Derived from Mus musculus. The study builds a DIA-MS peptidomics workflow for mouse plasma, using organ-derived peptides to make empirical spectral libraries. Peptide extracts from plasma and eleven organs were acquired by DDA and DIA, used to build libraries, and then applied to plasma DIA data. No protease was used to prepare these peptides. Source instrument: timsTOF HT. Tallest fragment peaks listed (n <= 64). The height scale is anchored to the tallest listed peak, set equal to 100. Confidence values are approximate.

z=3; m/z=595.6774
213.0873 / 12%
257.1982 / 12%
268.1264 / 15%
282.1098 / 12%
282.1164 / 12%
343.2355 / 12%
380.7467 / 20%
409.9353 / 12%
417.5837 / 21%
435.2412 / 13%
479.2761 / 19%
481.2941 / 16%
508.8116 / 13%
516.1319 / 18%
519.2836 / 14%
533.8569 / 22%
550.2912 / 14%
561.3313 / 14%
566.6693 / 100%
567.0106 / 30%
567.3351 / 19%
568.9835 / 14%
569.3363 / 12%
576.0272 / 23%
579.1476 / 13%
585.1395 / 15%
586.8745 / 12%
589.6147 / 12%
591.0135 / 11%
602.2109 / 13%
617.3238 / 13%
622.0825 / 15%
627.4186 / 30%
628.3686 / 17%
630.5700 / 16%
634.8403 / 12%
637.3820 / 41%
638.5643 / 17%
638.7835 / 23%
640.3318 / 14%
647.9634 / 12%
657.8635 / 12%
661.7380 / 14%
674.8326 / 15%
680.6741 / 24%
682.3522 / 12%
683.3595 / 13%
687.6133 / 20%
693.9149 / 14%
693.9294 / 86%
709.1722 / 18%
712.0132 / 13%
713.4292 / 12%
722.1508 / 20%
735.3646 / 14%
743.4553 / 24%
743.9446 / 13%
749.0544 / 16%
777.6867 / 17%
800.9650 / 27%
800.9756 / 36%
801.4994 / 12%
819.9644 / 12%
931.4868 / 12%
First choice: SPDVLEIEFKKGVPVK [90%]
Modifications: none | Molecular formula: C83H137N19O24 | Mass error: +1.1 ppm | Matched intensity: 25% | Bond coverage: 8 of 15 | Protein: Argininosuccinate synthase (Ass1, P16460) | Protein positions: 219-234 | Taxon: Mus musculus | Order taken from the database: E6-K10, K11-V13, P14-V15
Fragment assignments:
213.0873 / 12% unassigned
257.1982 / 12% unassigned
268.1264 / 15% unassigned
282.1098 / 12% b3-H2O
282.1164 / 12% unassigned
343.2355 / 12% y3
380.7467 / 20% unassigned
409.9353 / 12% unassigned
417.5837 / 21% unassigned
435.2412 / 13% unassigned
479.2761 / 19% unassigned
481.2941 / 16% unassigned
508.8116 / 13% unassigned
516.1319 / 18% unassigned
519.2836 / 14% unassigned
533.8569 / 22% unassigned
550.2912 / 14% unassigned
561.3313 / 14% unassigned
566.6693 / 100% y15 3+
567.0106 / 30% unassigned
567.3351 / 19% unassigned
568.9835 / 14% unassigned
569.3363 / 12% unassigned
576.0272 / 23% unassigned
579.1476 / 13% unassigned
585.1395 / 15% unassigned
586.8745 / 12% unassigned
589.6147 / 12% unassigned
591.0135 / 11% unassigned
602.2109 / 13% unassigned
617.3238 / 13% unassigned
622.0825 / 15% unassigned
627.4186 / 30% y6
628.3686 / 17% y11-H2O 2+
630.5700 / 16% unassigned
634.8403 / 12% b11-H2O 2+
637.3820 / 41% y11 2+
638.5643 / 17% unassigned
638.7835 / 23% unassigned
640.3318 / 14% unassigned
647.9634 / 12% unassigned
657.8635 / 12% unassigned
661.7380 / 14% unassigned
674.8326 / 15% unassigned
680.6741 / 24% unassigned
682.3522 / 12% unassigned
683.3595 / 13% unassigned
687.6133 / 20% unassigned
693.9149 / 14% y12 2+
693.9294 / 86% unassigned
709.1722 / 18% unassigned
712.0132 / 13% unassigned
713.4292 / 12% unassigned
722.1508 / 20% unassigned
735.3646 / 14% unassigned
743.4553 / 24% y13 2+
743.9446 / 13% unassigned
749.0544 / 16% unassigned
777.6867 / 17% unassigned
800.9650 / 27% y14 2+
800.9756 / 36% unassigned
801.4994 / 12% unassigned
819.9644 / 12% b15 2+
931.4868 / 12% unassigned